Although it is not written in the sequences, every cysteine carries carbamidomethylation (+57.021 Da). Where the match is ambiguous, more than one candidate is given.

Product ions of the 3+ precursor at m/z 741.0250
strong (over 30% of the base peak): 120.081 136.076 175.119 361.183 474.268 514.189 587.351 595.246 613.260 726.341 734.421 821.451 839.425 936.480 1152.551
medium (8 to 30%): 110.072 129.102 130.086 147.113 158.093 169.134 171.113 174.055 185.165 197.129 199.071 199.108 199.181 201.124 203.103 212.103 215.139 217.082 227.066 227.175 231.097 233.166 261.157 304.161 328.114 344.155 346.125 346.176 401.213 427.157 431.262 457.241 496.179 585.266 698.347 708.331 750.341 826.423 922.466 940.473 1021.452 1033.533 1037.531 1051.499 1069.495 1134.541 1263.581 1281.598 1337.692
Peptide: SSDHSVILTEDTDSFIIGER 0.99
Modified residues: none
Molecular formula: C94H149N25O37
Mass error: -0.7 ppm
Explained intensity: 84%
Cleavages seen: 16 of 19
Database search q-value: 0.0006
Measured neutral mass: 2220.053 Da
Residues the ladder does not order: S1-H4
Identified fragments:
110.072  imm(H)
120.081  imm(F)
158.093  y1-NH3
171.113  IG internal
175.119  y1
197.129  LT-H2O internal
199.071  DT-H2O internal
199.181  IL-CO internal
203.103  TE-CO internal
215.139  LT internal
217.082  DT internal
227.175  IL internal
231.097  TE internal
304.161  y2
328.114  TED-H2O internal
344.155  y3-NH3
346.125  TED internal
361.183  y3
427.157  b4
431.262  FIIG internal
457.241  y4-NH3
474.268  y4
496.179  b5-H2O
514.189  b5
585.266  a6
587.351  y5
595.246  b6-H2O
613.260  b6
698.347  a7
708.331  b7-H2O
726.341  b7
734.421  y6
821.451  y7
839.425  b8
922.466  b9-H2O
936.480  y8
940.473  b9
1037.531  y9
1051.499  b10-H2O
1134.541  y10-H2O
1152.551  y10
1263.581  y11-H2O
1281.598  y11

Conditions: Species listed for the study: Spodoptera frugiperda and Trichoplusia ni. Experimental condition: strain: Sf21; material: cells; extract: tryptic peptides, high pH reversed-phase prefractionated; method: MaxQuant Andromeda peak list, HCD FTMS. The protease used was trypsin. Fragment m/z values are singly charged equivalents where a charge could be assigned, and as recorded otherwise.